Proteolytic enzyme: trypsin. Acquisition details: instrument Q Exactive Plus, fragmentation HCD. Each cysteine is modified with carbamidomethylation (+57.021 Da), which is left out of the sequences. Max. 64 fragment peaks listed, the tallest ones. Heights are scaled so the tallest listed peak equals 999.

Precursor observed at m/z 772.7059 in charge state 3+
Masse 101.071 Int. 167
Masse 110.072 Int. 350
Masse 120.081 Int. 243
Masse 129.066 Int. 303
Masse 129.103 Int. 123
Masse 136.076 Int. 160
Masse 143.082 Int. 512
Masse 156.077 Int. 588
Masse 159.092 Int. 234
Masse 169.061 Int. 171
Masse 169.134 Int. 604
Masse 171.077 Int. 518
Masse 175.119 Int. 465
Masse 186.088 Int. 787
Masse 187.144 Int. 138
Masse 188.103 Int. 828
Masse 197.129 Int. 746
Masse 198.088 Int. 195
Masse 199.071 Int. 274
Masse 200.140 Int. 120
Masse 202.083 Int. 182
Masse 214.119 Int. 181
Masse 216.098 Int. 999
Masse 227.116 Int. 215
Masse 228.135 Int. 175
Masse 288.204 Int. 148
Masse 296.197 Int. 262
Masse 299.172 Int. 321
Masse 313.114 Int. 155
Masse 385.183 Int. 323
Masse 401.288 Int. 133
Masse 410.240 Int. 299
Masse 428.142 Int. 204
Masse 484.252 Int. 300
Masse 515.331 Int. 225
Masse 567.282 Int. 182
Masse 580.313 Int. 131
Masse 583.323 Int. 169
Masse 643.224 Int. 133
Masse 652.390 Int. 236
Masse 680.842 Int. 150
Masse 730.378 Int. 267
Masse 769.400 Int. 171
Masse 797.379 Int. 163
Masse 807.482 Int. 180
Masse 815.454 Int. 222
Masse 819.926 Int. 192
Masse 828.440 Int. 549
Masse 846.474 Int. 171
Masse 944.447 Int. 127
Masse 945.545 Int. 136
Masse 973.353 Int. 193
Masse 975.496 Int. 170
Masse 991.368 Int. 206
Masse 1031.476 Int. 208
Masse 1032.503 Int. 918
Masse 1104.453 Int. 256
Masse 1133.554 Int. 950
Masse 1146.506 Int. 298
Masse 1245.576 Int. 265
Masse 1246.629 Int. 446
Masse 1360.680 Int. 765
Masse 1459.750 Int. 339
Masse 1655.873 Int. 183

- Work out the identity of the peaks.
  175.119: y1 | 288.204: y2 | 401.288: y3 | 515.331: y4 | 652.390: y5 | 815.454: y6 | 1032.503: y8 | 1133.554: y9 | 567.282: y9++ | 1246.629: y10 | 1360.680: y11 | 680.842: y11++ | 1459.750: y12 | 730.378: y12++ | 1655.873: y14 | 828.440: y14++ | 216.098: b2 | 819.926: y14-NH3++ | 198.088: b2-H2O | 199.071: b2-NH3 | 313.114: b4-NH3 | 428.142: b5-NH3 | 188.103: a2 | 169.134: int PV-CO | 197.129: int PV | 200.140: int NL-CO | 214.119: int VN | 228.135: int NL | 296.197: int PVV | 410.240: int PVVN | 110.072: H immonium | 136.076: Y immonium

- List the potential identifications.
  NTGGDSEPVVNLTGCYHNLLR
Chance of being right: 0.99

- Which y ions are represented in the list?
  y1, y2, y3, y4, y5, y6, y8, y9, y10, y11, y12 and y14.

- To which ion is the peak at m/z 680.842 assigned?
  At m/z 680.842 the ion is y11++, which denotes the last 11 residues (NLTGCYHNLLR), charge 2+.

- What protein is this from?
  PKHD-type hydroxylase (A1507_00995, A0A177NAD1, Methylomonas koyamae), residues 202 to 222 (shared; other genes: 1).

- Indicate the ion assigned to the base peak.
  What appears at m/z 216.098 is b2, namely the first 2 residues (NT), charge 1+.